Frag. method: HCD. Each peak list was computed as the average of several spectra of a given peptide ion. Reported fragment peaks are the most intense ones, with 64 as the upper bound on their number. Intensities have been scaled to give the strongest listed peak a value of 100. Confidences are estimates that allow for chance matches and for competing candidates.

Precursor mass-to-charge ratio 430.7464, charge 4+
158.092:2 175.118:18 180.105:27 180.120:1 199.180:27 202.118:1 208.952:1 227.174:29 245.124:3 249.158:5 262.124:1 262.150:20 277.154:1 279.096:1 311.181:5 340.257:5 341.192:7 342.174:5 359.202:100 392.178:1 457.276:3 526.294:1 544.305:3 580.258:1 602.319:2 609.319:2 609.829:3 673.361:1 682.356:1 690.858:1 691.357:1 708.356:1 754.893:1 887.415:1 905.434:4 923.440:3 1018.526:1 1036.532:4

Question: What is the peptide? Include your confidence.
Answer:
  LLIYDTSKLASGVPSR (prob. 99%)

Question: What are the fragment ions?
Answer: 158.092 -> y1-NH3, 175.118 -> y1, 180.105 -> y3²⁺, 199.180 -> a2, 227.174 -> b2, 245.124 -> y2-NH3, 249.158 -> IY-CO internal, 262.150 -> y2, 277.154 -> IY internal, 279.096 -> YD internal, 340.257 -> b3, 341.192 -> y3-H2O, 342.174 -> y3-NH3, 359.202 -> y3, 392.178 -> IYD internal, 602.319 -> y6, 609.319 -> y12²⁺, 609.829 -> y12²⁺ isotope, 673.361 -> y7, 690.858 -> y13²⁺, 691.357 -> y13²⁺ isotope

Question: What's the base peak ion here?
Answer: The peak at m/z 359.202 belongs to y3, i.e. the last 3 residues (PSR), charge 1+.